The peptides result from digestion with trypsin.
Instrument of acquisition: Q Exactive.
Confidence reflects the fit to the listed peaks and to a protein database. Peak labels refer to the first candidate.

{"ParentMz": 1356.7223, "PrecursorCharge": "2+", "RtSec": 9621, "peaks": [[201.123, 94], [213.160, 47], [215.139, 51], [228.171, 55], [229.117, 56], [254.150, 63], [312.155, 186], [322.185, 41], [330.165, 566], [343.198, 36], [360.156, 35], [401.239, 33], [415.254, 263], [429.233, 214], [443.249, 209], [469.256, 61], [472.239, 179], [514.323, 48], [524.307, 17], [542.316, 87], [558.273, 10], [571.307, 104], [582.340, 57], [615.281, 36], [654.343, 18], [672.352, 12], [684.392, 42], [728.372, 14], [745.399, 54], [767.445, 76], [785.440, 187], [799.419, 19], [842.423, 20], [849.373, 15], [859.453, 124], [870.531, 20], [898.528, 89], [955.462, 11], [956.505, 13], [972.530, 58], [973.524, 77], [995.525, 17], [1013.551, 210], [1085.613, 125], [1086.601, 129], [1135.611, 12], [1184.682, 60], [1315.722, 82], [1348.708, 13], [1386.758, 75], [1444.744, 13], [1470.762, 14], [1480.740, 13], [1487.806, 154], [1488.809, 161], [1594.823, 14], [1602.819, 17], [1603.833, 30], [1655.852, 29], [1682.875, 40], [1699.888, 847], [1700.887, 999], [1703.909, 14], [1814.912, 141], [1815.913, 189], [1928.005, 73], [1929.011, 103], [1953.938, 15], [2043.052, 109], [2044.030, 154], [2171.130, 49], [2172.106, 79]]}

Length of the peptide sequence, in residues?
Length: 23 residues.

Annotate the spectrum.
internal DI-CO = 201.123, internal IV = 213.160, b2+ = 215.139, internal VK = 228.171, internal DI = 229.117, b3-H2O+ = 312.155, y2+ = 322.185, b3+ = 330.165, internal VKD = 343.198, a4+ = 415.254, internal TDIV = 429.233, b4+ = 443.249, y3+ = 469.256, internal KDLD = 472.239, a5+ = 514.323, b5-H2O+ = 524.307, b5+ = 542.316, y4+ = 582.340, internal PDTAMV = 615.281, y5-NH3+ = 728.372, y5+ = 745.399, b7+ = 785.440, y6-NH3+ = 842.423, y6+ = 859.453, a8+ = 870.531, b8+ = 898.528, y7+ = 972.530, b9+ = 1013.551, y8+ = 1085.613, y9+ = 1184.682, y10+ = 1315.722, y11+ = 1386.758, y12+ = 1487.806, y12+ iso1 = 1488.809, y14-NH3+ = 1682.875, y14+ = 1699.888, y14+ iso1 = 1700.887, y15+ = 1814.912, y15+ iso1 = 1815.913, y16+ = 1928.005, y16+ iso1 = 1929.011, y18+ = 2171.130

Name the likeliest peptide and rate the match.
ITDIVKDLDPDTAMVLINYIFFR (very strong)

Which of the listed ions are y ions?
y2, y3, y4, y5, y6, y7, y8, y9, y10, y11, y12, y14, y15, y16 and y18.